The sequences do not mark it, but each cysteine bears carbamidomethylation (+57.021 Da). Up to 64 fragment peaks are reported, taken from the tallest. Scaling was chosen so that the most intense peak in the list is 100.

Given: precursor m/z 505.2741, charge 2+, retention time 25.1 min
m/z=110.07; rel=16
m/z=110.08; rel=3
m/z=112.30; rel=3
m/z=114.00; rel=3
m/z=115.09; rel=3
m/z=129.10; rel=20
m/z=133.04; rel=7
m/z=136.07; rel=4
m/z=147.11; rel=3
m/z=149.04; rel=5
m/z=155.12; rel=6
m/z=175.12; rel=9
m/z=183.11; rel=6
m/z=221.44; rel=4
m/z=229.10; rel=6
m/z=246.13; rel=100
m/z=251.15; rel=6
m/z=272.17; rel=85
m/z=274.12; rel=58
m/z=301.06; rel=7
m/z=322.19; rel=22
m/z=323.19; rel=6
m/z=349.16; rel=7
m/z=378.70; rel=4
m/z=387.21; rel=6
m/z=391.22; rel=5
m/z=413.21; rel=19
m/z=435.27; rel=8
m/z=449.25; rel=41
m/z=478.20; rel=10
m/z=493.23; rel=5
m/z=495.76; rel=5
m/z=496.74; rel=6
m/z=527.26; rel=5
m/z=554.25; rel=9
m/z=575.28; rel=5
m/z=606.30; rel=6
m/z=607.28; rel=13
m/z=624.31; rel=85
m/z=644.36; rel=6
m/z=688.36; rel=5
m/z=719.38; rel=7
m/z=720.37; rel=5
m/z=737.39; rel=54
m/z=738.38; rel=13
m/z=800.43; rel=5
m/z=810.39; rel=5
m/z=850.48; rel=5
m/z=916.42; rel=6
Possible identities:
#1 LAHISTDPR | 0.99
Chemical formula: C43H72N14O14
Precursor mass error: -1.6 ppm
Matched intensity: 26%
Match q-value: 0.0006
Taxon: Homo sapiens
Neutral mass: 1008.534 Da
Ion assignments: 272.17 y2, 322.19 b3, 413.21 y7²⁺, 110.07 H immonium, 738.38 b7, 175.12 y1, 435.27 b4, 720.37 b7-H2O, 688.36 y6, 575.28 y5

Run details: The origin of the sample is Homo sapiens. The sample: material: retinal pigment epithelium, organelle-enriched fraction; clinical group: no AMD (Minnesota Grading System stage 1). Proteins were digested with trypsin. Instrument of acquisition: Orbitrap Fusion Lumos.